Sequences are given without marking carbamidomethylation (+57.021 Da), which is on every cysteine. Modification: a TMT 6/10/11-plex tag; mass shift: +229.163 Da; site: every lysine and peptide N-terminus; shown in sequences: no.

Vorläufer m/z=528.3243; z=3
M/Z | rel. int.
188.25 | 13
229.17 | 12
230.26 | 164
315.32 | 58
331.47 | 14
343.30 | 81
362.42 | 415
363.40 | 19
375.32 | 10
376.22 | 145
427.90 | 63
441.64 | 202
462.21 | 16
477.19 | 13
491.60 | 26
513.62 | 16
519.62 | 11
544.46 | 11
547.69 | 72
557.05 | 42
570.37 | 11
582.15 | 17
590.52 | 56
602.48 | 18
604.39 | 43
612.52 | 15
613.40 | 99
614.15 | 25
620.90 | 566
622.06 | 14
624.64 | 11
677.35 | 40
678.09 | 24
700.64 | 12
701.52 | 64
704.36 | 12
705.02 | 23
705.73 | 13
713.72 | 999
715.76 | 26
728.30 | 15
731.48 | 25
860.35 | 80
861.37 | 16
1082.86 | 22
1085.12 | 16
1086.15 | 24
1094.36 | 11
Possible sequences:
  LPGYAEVLLK with a sodium ion in place of a proton (+21.982 Da) (unlocalised) - very likely, 90%
Ion assignments:
a1: 315.32
b1: 343.30
y1: 376.22
b6++: 441.64
b8++: 547.69
b9++: 604.39
y9++: 620.90
y4: 701.52
b5: 731.48

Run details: Species listed for the study: Homo sapiens and Mus musculus. Sample details: material: sorted blood reticulocytes; method: TMT multiplexed, SPS-MS3 with FAIMS; fraction: BPRP fraction 05. The enzyme used for digestion was trypsin. Ions fragmented via CID. Fragment m/z values are accurate only to about 0.5.